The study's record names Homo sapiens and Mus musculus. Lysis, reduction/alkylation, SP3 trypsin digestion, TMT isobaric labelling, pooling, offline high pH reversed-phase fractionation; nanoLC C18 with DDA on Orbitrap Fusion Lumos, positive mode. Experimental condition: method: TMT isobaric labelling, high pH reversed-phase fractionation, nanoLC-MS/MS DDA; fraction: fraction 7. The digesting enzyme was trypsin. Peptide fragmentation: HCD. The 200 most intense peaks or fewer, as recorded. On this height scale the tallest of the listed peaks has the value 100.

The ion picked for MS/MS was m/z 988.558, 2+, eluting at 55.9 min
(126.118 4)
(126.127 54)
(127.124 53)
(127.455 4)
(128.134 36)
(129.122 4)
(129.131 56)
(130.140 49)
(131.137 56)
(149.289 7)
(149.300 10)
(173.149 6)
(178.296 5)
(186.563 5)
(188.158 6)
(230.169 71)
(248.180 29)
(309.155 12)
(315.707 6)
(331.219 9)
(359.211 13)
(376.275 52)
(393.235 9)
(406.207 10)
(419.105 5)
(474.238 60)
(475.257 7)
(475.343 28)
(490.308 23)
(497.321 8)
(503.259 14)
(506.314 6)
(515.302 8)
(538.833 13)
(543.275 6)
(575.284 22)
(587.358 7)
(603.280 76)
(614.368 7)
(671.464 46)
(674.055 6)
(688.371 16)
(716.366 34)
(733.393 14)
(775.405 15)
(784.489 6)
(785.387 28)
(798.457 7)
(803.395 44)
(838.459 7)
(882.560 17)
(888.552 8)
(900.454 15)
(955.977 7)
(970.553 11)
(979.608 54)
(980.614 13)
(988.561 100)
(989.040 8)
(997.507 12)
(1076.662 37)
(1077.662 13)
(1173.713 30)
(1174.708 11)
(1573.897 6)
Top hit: (tmt)-EDEISPPPPNPVVK(tmt)
Estimated probability: 0.99
Formula: C84[13C]8H148N18[15N]2O27; Theoretical neutral mass: 1975.1032 Da; Backbone bonds with an ion: 11 of 13; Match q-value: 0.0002; Observed mass: 1975.101 Da; Residues the ladder does not order: P9-N10, P11-V12
Peak labels:
126.118: reporter ion
126.127: reporter ion
127.124: reporter ion
128.134: reporter ion
129.131: reporter ion
130.140: reporter ion
131.137: reporter ion
230.169: intact tag
309.155: internal PPN
331.219: a1
359.211: b1
376.275: y1
406.207: internal PPPN
474.238: b2
475.343: y2
490.308: y7++
503.259: internal PPPPN
538.833: y8++
575.284: a3
587.358: y9++
603.280: b3
671.464: y4
688.371: a4
716.366: b4
775.405: a5
785.387: b5-H2O
803.395: b5
882.560: y6
900.454: b6
979.608: y7
980.614: y7 isotope
988.561: parent++
997.507: b7
1076.662: y8
1077.662: y8 isotope
1173.713: y9
1174.708: y9 isotope